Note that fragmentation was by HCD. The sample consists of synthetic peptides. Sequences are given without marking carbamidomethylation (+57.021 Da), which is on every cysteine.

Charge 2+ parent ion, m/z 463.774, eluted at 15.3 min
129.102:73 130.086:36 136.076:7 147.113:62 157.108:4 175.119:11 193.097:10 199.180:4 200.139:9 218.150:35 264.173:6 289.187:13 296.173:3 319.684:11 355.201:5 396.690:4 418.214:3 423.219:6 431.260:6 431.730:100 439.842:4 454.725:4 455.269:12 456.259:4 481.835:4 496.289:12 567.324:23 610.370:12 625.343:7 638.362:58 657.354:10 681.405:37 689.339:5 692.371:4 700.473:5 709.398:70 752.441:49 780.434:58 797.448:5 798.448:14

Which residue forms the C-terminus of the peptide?
K = lysine.

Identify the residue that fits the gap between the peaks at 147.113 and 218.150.
The gap comes to 71.037. The residue that fits is alanine (A), residue mass 71.037.

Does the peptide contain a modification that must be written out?
No modification to report.

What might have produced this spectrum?
RLPEAAAAK
P(correct): 0.99
Also possible: none close

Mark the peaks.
{"129.102": "y1-H2O", "130.086": "y1-NH3", "147.113": "y1", "200.139": "y2-H2O", "218.150": "y2", "289.187": "y3", "319.684": "b6++", "355.201": "b7++", "431.260": "y5", "496.289": "b4", "567.324": "b5", "610.370": "a6", "638.362": "b6", "657.354": "y7", "681.405": "a7", "692.371": "b7-NH3", "709.398": "b7", "752.441": "a8", "780.434": "b8"}

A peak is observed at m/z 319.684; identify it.
The m/z 319.684 peak is b6++, meaning the first 6 residues (RLPEAA), charge 2+.

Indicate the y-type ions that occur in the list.
y1, y2, y3, y5 and y7.